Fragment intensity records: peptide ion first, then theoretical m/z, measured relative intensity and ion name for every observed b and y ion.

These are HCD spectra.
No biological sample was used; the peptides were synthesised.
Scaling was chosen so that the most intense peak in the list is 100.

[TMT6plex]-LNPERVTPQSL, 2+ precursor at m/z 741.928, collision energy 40
132.102; 9 <y_1> / 219.134; 10 <y_2> / 343.254; 66 <b_1> /
347.193; 5 <y_3> / 420.250; 31 <b_5(2+)> / 444.245; 35 <y_4> /
457.297; 100 <b_2> / 469.785; 5 <b_6(2+)> / 520.309; 14 <b_7(2+)> /
545.293; 8 <y_5> / 554.350; 3 <b_3> / 568.835; 2 <b_8(2+)> /
632.864; 23 <b_9(2+)> / 676.380; 9 <b_10(2+)> / 683.393; 25 <b_4> /
800.462; 19 <y_7> / 839.494; 6 <b_5> / 929.505; 2 <y_8> /
938.562; 2 <b_6> / 1026.558; 35 <y_9> / 1039.610; 7 <b_7> /
1140.601; 29 <y_10>

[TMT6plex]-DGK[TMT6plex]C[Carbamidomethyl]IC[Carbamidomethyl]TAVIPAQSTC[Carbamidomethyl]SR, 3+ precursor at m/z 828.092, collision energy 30
175.119; 13 <y_1> / 262.151; 2 <y_2> / 345.197; 15 <b_1> /
453.709; 14 <y_8(2+)> / 460.257; 10 <b_4(2+)> / 510.251; 3 <y_9(2+)> /
516.799; 11 <b_5(2+)> / 523.229; 2 <y_4> / 596.815; 19 <b_6(2+)> /
610.261; 7 <y_5> / 647.338; 32 <b_7(2+)> / 682.857; 96 <b_8(2+)> /
732.391; 100 <b_9(2+)> / 738.320; 5 <y_6> / 788.933; 59 <b_10(2+)> /
809.357; 7 <y_7> / 906.410; 87 <y_8> / 1019.494; 15 <y_9> /
1069.540; 5 <y_17(2+)> / 1118.562; 12 <y_10> / 1154.579; 3 <b_17(2+)> /
1189.599; 7 <y_11> / 1290.647; 4 <y_12> / 1450.678; 6 <y_13> /
1463.775; 3 <b_9> / 1576.859; 4 <b_10>

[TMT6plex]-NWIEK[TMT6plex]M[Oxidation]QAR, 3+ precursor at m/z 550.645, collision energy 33
175.119; 100 <y_1> / 344.213; 50 <b_1> / 565.342; 75 <b_5(2+)> /
772.419; 25 <b_4>

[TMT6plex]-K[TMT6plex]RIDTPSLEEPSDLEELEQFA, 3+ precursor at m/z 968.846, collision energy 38
237.123; 19 <y_2> / 365.182; 2 <y_3> / 372.268; 3 <b_2(2+)> /
428.810; 1 <b_3(2+)> / 486.324; 44 <b_4(2+)> / 536.848; 4 <b_5(2+)> /
587.428; 5 <b_1> / 628.890; 12 <b_7(2+)> / 685.432; 16 <b_8(2+)> /
743.529; 2 <b_2> / 749.953; 51 <b_9(2+)> / 814.475; 100 <b_10(2+)> /
863.001; 4 <b_11(2+)> / 906.517; 7 <b_12(2+)> / 964.030; 89 <b_13(2+)> /
971.640; 30 <b_4> / 1020.573; 14 <b_14(2+)> / 1072.688; 3 <b_5> /
1085.094; 25 <b_15(2+)> / 1149.615; 24 <b_16(2+)> / 1206.157; 3 <b_17(2+)> /
1270.678; 4 <b_18(2+)> / 1369.857; 1 <b_8> / 1498.899; 2 <b_9> /
1627.942; 3 <b_10>

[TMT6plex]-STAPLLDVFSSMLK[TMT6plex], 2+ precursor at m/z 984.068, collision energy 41
317.202; 48 <b_1> / 376.276; 71 <y_1> / 418.250; 97 <b_2> /
489.287; 100 <b_3> / 489.360; 34 <y_2> / 586.340; 16 <b_4> /
620.400; 20 <y_3> / 699.424; 43 <b_5> / 707.432; 23 <y_4> /
794.464; 32 <y_5> / 812.508; 15 <b_6> / 927.535; 72 <b_7> /
941.533; 27 <y_6> / 1026.603; 16 <b_8> / 1040.601; 19 <y_7> /
1155.628; 16 <y_8> / 1173.672; 8 <b_9> / 1260.704; 4 <b_10> /
1268.712; 7 <y_9> / 1347.736; 2 <b_11> / 1381.796; 1 <y_10> /
1478.849; 13 <y_11> / 1549.886; 2 <y_12>

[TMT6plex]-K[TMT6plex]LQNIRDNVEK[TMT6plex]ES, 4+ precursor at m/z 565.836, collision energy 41
106.050; 9 <y_1> / 235.092; 1 <y_2> / 294.218; 40 <b_1(2+)> /
350.760; 25 <b_2(2+)> / 404.604; 8 <b_6(3+)> / 414.789; 52 <b_3(2+)> /
442.947; 35 <b_7(3+)> / 471.810; 100 <b_4(2+)> / 480.961; 15 <b_8(3+)> /
513.984; 3 <b_9(3+)> / 528.352; 28 <b_5(2+)> / 556.998; 19 <b_10(3+)> /
592.350; 55 <y_3> / 606.403; 5 <b_6(2+)> / 659.862; 4 <y_9(2+)> /
663.917; 15 <b_7(2+)> / 716.883; 6 <y_10(2+)> / 720.938; 14 <b_8(2+)> /
721.393; 44 <y_4> / 770.472; 7 <b_9(2+)> / 780.913; 6 <y_11(2+)> /
820.461; 14 <y_5> / 834.994; 19 <b_10(2+)> / 837.455; 10 <y_12(2+)> /
934.504; 10 <y_6> / 942.614; 4 <b_4> / 1049.531; 9 <y_7>

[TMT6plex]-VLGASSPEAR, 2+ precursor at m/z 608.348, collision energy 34
175.119; 59 <y_1> / 246.156; 100 <y_2> / 329.239; 67 <b_1> /
375.199; 1 <y_3> / 442.323; 26 <b_2> / 472.251; 16 <y_4> /
499.344; 28 <b_3> / 559.283; 7 <y_5> / 570.381; 28 <b_4> /
646.315; 8 <y_6> / 657.413; 33 <b_5> / 717.353; 7 <y_7> /
744.445; 37 <b_6> / 774.374; 37 <y_8> / 887.458; 61 <y_9> /
970.541; 22 <b_8>

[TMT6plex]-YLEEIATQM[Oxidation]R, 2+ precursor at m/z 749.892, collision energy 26
175.119; 59 <y_1> / 322.154; 5 <y_2> / 393.234; 100 <b_1> /
450.213; 6 <y_3> / 506.318; 47 <b_2> / 551.261; 7 <y_4> /
622.298; 18 <y_5> / 635.360; 68 <b_3> / 735.382; 28 <y_6> /
764.403; 91 <b_4> / 864.424; 29 <y_7> / 877.487; 76 <b_5> /
948.524; 85 <b_6> / 993.467; 30 <y_8> / 1049.572; 35 <b_7> /
1106.551; 47 <y_9> / 1177.630; 24 <b_8> / 1324.666; 17 <b_9>

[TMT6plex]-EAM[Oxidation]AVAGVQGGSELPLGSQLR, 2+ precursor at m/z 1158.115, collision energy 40
175.119; 61 <y_1> / 288.203; 12 <y_2> / 359.213; 100 <b_1> /
416.262; 7 <y_3> / 430.250; 94 <b_2> / 503.294; 10 <y_4> /
560.315; 21 <y_5> / 577.285; 30 <b_3> / 648.322; 31 <b_4> /
673.399; 7 <y_6> / 747.391; 22 <b_5> / 770.452; 75 <y_7> /
818.428; 10 <b_6> / 875.449; 19 <b_7> / 883.536; 72 <y_8> /
974.518; 12 <b_8> / 1012.579; 15 <y_9> / 1099.611; 12 <y_10> /
1102.576; 6 <b_9> / 1156.632; 15 <y_11> / 1213.654; 52 <y_12> /
1341.712; 40 <y_13> / 1440.781; 18 <y_14> / 1497.802; 64 <y_15> /
1568.839; 81 <y_16> / 1667.907; 27 <y_17> / 1738.945; 33 <y_18>